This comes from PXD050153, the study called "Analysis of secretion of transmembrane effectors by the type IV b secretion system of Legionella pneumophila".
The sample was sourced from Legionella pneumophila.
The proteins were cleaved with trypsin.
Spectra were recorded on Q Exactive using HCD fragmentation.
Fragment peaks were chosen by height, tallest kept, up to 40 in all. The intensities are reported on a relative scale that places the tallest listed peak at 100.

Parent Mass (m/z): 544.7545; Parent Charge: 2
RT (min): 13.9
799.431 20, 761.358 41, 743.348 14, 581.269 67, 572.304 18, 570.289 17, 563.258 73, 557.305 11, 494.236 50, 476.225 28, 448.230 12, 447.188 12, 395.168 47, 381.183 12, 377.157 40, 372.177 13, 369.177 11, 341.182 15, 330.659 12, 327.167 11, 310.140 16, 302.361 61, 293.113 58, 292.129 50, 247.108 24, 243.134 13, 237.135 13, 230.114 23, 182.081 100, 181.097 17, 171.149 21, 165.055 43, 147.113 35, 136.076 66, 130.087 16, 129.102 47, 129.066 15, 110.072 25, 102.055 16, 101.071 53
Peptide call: EQHVSPTQY (99%)
Precursor mass error: +0.9 ppm
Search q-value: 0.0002
Precursor neutral mass: 1087.494 Da
Peptide ends: one end was not made by the enzyme
Order not fixed by the main ion series: E1-H3, P6-T7
Marked peaks:
y1: 182.081
y2: 310.140
b3: 395.168
b4: 494.236
b5: 581.269
y2-H2O: 292.129
y2-NH3: 293.113
b3-H2O: 377.157
b4-H2O: 476.225
b5-H2O: 563.258
b6-H2O^2: 330.659
b7-H2O: 761.358
b7-H2O^2: 381.183
a1: 102.055
a2: 230.114
int HV: 237.135
int PTQ: 327.167
immonium Q: 101.071
immonium H: 110.072
immonium Y: 136.076